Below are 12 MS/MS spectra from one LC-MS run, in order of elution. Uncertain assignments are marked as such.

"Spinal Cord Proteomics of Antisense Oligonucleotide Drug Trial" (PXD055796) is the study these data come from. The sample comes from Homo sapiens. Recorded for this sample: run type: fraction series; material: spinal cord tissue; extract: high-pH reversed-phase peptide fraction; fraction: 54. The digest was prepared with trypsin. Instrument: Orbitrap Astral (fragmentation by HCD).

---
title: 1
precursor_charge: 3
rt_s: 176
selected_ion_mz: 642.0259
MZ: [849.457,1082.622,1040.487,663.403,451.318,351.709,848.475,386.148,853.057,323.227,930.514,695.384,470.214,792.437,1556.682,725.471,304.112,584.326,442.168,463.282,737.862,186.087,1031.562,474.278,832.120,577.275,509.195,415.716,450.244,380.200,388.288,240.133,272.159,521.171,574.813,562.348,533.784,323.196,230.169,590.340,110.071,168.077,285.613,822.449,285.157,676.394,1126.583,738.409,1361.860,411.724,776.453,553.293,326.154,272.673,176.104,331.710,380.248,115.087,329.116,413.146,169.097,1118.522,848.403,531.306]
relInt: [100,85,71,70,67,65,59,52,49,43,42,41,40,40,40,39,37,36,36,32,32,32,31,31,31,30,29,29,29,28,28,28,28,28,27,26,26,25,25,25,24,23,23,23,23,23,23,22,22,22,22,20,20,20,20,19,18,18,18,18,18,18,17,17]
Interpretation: [+304.2071]-GTVTGQVQGPEDK[+304.2071] (confident, 99%)
Bond coverage: 7 of 12 | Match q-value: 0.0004
Fragment matches:
mz,ion
451.318,y1
695.384,y3
792.437,y4
849.457,y5
463.282,b2
562.348,b3
848.475,b6
930.514,b7-NH3

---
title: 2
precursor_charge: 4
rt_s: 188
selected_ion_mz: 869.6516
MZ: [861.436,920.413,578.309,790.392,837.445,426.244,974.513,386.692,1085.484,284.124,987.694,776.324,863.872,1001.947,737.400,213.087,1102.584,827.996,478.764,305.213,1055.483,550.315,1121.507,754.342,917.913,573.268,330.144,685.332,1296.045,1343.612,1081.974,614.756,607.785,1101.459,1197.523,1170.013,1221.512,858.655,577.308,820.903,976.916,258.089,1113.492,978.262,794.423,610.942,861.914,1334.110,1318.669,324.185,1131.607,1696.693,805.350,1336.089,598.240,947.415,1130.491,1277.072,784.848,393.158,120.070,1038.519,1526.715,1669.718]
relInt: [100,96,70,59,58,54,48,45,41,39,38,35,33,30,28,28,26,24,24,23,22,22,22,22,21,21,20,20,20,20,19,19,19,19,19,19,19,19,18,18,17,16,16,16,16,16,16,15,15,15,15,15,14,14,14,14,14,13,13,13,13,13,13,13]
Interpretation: [+304.2071]-EGSPDALQNPC[+57.0215]YIGTHGC[+57.0215]DTNAAC[+57.0215]RPGPR (confident, 99%)
Bond coverage: 14 of 28 | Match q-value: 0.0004
Fragment matches:
mz,ion
426.244,y4
607.785,y11++
784.848,y14++
1669.718,y15
863.872,y16++
920.413,y17++
1001.947,y18++
1081.974,y19++
1130.491,y20++
1343.612,y24++
578.309,b3
790.392,b5
861.436,b6
974.513,b7
1102.584,b8
1197.523,y11-NH3
776.324,y14-NH3++
1121.507,y20-H2O++
550.315,a3
213.087,int(PD)
258.089,int(PC[+57.0215])
284.124,int(PDA)
305.213,cleaved tag

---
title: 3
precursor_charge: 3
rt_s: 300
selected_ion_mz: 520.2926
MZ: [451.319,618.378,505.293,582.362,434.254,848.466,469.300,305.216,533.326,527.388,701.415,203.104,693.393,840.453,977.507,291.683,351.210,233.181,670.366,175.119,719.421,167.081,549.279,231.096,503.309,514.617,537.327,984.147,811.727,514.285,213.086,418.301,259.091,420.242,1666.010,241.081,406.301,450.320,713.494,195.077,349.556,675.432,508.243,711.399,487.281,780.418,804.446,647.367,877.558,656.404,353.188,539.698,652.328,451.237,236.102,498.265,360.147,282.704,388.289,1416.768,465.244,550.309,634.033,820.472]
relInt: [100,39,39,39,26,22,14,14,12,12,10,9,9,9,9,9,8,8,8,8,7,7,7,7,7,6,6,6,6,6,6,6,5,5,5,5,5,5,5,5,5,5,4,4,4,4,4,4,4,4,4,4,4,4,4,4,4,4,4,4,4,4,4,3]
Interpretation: [+304.2071]-EALTEEMK[+304.2071] (confident, 99%)
Bond coverage: 7 of 7 | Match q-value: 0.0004
Fragment matches:
mz,ion
451.319,y1
582.362,y2
291.683,y2++
711.399,y3
840.453,y4
434.254,b1
505.293,b2
618.378,b3
719.421,b4
848.466,b5
977.507,b6
693.393,y3-H2O
487.281,b2-H2O
701.415,b4-H2O
820.472,a5
514.285,precursor-H2O+++
514.617,precursor-NH3+++
203.104,int(TE-CO)
213.086,int(TE-H2O)
231.096,int(TE)
241.081,int(EE-H2O)
259.091,int(EE)
305.216,cleaved tag

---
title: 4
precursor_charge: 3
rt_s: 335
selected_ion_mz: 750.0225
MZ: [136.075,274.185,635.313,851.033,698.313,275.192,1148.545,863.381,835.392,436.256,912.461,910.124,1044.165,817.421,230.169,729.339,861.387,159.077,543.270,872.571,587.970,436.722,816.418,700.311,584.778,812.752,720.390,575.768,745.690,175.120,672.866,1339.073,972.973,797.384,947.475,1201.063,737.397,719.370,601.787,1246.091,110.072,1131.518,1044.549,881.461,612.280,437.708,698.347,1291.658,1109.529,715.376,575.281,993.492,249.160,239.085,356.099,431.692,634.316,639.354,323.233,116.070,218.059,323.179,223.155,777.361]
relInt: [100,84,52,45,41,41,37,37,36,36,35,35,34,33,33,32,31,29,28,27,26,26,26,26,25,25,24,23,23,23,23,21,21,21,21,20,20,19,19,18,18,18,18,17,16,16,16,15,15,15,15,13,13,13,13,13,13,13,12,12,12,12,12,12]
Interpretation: [+304.2071]-MM[+15.9949]DYLQGSGETPQTDVR (probable, 85%) / none of these (unlikely, 15%)
Bond coverage: 7 of 16 | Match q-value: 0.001
Fragment matches:
mz,ion
175.120,y1
274.185,y2
715.376,y6
816.418,y7
436.256,b1
698.313,b3
861.387,b4
698.347,y6-NH3
634.316,b3-CH4SO
797.384,b4-CH4SO
136.075,imm(Y)

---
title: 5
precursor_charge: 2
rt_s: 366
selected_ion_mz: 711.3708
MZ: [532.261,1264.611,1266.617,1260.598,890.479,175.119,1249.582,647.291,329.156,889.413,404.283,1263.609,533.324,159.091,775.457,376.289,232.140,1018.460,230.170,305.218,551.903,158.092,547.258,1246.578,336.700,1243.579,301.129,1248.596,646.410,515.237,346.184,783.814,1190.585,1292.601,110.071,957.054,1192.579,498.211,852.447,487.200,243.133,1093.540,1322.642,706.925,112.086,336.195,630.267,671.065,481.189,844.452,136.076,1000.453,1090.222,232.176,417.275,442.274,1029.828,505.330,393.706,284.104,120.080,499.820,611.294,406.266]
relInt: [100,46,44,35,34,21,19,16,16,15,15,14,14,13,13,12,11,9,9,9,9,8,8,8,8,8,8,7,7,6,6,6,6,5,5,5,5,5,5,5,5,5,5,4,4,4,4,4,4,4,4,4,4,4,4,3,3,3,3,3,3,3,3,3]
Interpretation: [+304.2071]-VELEDWNGR (confident, 99%)
Bond coverage: 8 of 8 | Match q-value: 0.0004
Fragment matches:
mz,ion
175.119,y1
232.140,y2
346.184,y3
532.261,y4
647.291,y5
889.413,y7
1018.460,y8
404.283,b1
533.324,b2
646.410,b3
775.457,b4
890.479,b5
1190.585,b7
158.092,y1-NH3
329.156,y3-NH3
515.237,y4-NH3
630.267,y5-NH3
1000.453,y8-H2O
376.289,a1
505.330,a2
243.133,int(EL)
301.129,int(WN)
487.200,int(ELED)
112.086,imm(R-NH3)
159.091,imm(W)

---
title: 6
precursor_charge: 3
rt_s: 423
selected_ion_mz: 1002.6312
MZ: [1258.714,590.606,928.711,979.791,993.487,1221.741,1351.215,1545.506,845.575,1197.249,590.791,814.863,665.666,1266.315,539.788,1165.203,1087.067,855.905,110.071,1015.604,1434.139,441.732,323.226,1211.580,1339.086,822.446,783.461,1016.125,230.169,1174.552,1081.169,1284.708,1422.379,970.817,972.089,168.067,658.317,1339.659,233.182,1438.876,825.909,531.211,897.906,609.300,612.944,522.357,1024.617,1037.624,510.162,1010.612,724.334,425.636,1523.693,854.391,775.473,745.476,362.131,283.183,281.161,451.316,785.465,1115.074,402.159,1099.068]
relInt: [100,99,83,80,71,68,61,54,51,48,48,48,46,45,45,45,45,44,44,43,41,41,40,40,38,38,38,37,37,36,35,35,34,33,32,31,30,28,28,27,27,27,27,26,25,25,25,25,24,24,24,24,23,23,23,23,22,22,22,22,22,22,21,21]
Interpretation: [+304.2071]-VAHPIRPK[+304.2071]PPSATSIPAILK[+304.2071] (probable, 90%)
Bond coverage: 5 of 19 | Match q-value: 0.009
Fragment matches:
mz,ion
451.316,y1
845.575,y5
1024.617,b14++
1081.169,b15++
1165.203,b17++
1221.741,b18++
745.476,b8-H2O++
972.089,b13-H2O++
1015.604,b14-H2O++
110.071,imm(H)

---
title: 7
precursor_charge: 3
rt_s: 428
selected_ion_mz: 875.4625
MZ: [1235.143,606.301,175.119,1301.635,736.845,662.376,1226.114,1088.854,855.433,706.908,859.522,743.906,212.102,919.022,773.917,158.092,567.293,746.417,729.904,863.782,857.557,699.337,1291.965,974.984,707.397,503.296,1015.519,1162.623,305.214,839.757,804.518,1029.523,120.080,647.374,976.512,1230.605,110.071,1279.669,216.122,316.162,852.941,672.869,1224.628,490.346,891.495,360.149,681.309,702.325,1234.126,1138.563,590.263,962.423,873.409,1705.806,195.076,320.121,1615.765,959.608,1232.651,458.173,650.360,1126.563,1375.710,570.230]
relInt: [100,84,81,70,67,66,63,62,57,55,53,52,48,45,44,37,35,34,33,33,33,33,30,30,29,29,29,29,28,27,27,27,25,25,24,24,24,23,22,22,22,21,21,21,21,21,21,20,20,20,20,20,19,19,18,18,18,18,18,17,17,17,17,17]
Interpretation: [+304.2071]-EK[+304.2071]NDVEYYSETQELLR (possible, 60%) / none of these (possible, 40%)
Fragment matches:
mz,ion
175.119,y1
1138.563,y9
1301.635,y10
662.376,b6++
743.906,b7++
158.092,y1-NH3
974.984,b11-H2O++
305.214,cleaved tag

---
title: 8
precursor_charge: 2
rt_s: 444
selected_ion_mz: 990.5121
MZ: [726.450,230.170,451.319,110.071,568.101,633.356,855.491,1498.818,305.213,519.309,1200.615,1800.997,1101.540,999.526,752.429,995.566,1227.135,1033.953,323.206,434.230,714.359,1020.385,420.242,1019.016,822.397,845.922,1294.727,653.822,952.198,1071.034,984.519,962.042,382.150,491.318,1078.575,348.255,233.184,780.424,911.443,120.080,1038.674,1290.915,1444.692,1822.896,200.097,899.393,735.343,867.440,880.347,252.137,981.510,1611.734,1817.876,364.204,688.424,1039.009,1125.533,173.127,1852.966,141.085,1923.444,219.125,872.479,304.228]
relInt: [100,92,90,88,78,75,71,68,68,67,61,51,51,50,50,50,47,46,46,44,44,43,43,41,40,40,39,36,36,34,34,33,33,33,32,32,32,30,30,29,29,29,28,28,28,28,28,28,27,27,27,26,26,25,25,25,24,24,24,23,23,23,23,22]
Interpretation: [+304.2071]-DVNFSEEEFQK[+304.2071] (confident, 99%)
Bond coverage: 9 of 10 | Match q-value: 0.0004
Fragment matches:
mz,ion
451.319,y1
726.450,y3
855.491,y4
984.519,y5
1200.615,y7
420.242,b1
519.309,b2
633.356,b3
780.424,b4
867.440,b5
1125.533,b7
1444.692,y9-NH3
491.318,a2
752.429,a4
981.510,precursor-H2O++
120.080,imm(F)
305.213,cleaved tag

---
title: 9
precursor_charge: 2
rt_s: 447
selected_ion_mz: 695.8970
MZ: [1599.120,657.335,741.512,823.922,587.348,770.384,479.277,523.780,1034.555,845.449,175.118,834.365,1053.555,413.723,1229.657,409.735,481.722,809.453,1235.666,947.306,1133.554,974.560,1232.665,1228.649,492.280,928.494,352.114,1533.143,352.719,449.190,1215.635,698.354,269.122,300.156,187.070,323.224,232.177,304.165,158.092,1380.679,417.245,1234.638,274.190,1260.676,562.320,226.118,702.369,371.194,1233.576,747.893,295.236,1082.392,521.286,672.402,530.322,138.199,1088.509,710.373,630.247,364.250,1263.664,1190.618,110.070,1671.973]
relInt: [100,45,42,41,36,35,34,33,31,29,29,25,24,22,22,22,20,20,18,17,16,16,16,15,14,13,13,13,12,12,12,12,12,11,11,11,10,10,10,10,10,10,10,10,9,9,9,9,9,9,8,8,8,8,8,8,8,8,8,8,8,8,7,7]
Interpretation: [+304.2071]-EQLEGLLER (probable, 90%)
Bond coverage: 7 of 8 | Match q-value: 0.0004
Fragment matches:
mz,ion
175.118,y1
304.165,y2
417.245,y3
530.322,y4
587.348,y5
479.277,y8++
562.320,b2
974.560,b6
158.092,y1-NH3

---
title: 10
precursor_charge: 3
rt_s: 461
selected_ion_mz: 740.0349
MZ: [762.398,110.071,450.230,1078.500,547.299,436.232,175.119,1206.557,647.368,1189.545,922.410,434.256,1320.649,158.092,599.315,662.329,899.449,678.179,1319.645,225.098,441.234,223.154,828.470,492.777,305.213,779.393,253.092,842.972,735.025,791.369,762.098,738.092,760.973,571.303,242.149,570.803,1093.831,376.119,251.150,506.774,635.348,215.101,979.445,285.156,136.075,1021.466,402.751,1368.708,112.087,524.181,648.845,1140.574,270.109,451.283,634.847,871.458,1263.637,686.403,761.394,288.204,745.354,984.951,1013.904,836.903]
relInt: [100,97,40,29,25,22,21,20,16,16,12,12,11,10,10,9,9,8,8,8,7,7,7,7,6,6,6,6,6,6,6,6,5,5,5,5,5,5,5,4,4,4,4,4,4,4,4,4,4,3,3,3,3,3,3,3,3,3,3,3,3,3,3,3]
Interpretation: [+304.2071]-ENVDHIQGVMEDMQLR (confident, 99%)
Bond coverage: 13 of 15 | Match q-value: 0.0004
Fragment matches:
mz,ion
175.119,y1
288.204,y2
547.299,y4
662.329,y5
791.369,y6
922.410,y7
1021.466,y8
1078.500,y9
1206.557,y10
1319.645,y11
434.256,b1
647.368,b3
762.398,b4
899.449,b5
450.230,b5++
506.774,b6++
570.803,b7++
599.315,b8++
648.845,b9++
158.092,y1-NH3
1189.545,y10-NH3
871.458,a5
215.101,int(VD)
223.154,int(HI-CO)
225.098,int(DH-CO)
242.149,int(IQ)
251.150,int(HI)
253.092,int(DH)
285.156,int(QGV)
376.119,int(MED)
436.232,int(HIQG)
110.071,imm(H)
112.087,imm(R-NH3)
305.213,cleaved tag
571.303,b7++ isotope
1320.649,y11 isotope

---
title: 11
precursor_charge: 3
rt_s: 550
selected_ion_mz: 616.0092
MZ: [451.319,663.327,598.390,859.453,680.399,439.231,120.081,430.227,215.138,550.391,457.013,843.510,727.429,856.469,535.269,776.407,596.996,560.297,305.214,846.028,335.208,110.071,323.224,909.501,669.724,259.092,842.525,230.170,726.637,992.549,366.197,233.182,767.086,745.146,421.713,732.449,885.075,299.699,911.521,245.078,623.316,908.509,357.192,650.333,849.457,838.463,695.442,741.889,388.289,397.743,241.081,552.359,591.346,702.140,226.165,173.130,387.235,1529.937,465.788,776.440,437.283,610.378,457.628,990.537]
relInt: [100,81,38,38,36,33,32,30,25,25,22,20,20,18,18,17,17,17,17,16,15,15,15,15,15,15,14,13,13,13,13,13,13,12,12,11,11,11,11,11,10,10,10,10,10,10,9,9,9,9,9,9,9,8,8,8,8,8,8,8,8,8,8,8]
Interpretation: [+304.2071]-DDQITLEEFK[+304.2071] (confident, 99%)
Bond coverage: 7 of 9 | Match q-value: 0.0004
Fragment matches:
mz,ion
451.319,y1
226.165,y1++
598.390,y2
299.699,y2++
727.429,y3
856.469,y4
535.269,b2
663.327,b3
776.407,b4
990.537,b6
838.463,y4-H2O
859.453,b5-H2O
120.081,imm(F)
305.214,cleaved tag

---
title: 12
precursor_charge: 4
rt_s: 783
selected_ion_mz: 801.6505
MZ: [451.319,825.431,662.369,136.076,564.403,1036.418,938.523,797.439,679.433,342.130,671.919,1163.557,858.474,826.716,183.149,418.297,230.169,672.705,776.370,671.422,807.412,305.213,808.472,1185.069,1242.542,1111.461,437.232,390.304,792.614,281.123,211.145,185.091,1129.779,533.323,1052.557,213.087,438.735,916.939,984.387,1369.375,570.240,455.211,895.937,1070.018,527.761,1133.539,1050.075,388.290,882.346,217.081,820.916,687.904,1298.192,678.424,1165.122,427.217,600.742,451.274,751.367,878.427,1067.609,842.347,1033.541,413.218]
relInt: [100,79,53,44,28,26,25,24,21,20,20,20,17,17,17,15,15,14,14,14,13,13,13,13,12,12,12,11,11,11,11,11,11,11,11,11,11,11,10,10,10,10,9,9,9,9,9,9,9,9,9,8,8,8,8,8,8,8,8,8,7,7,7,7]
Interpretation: [+304.2071]-LDEYLNSPLPDEIDENSM[+15.9949]EDIK[+304.2071] (probable, 90%)
Bond coverage: 10 of 21 | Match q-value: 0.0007
Fragment matches:
mz,ion
451.319,y1
564.403,y2
679.433,y3
808.472,y4
1133.539,y17++
418.297,b1
533.323,b2
662.369,b3
825.431,b4
938.523,b5
1052.557,b6
807.412,b4-H2O
390.304,a1
797.439,a4
183.149,int(PL-CO)
185.091,int(SP)
211.145,int(PL)
213.087,int(PD)
342.130,int(PDE)
455.211,int(LPDE)
570.240,int(PDEID)
136.076,imm(Y)
305.213,cleaved tag